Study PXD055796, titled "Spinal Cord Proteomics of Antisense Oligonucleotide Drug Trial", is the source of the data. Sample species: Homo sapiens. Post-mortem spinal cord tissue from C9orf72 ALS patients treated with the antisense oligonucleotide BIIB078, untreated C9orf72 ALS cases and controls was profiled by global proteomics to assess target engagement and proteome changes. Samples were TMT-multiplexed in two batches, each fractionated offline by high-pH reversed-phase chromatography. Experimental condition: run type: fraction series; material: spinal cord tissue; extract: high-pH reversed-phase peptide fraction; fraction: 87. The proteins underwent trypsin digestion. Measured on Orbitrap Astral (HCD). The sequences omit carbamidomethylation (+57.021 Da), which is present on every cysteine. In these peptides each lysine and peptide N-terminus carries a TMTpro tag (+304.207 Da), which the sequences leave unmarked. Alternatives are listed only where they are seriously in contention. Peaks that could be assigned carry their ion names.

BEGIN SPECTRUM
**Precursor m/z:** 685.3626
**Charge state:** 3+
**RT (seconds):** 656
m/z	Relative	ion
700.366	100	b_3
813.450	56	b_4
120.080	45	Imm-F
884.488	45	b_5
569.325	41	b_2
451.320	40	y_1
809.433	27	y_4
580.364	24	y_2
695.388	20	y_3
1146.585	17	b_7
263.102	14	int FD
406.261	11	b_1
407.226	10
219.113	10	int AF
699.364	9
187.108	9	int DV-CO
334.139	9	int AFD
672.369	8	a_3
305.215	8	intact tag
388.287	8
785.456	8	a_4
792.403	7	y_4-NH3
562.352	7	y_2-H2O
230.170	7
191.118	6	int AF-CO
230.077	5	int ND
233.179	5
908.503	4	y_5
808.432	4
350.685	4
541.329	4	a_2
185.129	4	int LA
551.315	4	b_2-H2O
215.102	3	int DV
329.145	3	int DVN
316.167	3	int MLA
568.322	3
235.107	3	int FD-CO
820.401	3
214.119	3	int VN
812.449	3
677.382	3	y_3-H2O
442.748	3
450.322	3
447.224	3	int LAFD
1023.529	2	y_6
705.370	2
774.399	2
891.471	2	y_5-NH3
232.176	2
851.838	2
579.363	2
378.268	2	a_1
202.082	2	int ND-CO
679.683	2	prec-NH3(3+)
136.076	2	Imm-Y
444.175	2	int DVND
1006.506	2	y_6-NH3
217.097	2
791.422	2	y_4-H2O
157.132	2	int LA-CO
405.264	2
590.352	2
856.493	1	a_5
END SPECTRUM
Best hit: TYMLAFDVNDEK, 99%
Matched intensity: 88% | Backbone bonds with an ion: 11 of 11 | Protein's organism: Homo sapiens | Observed mass: 2053.066 Da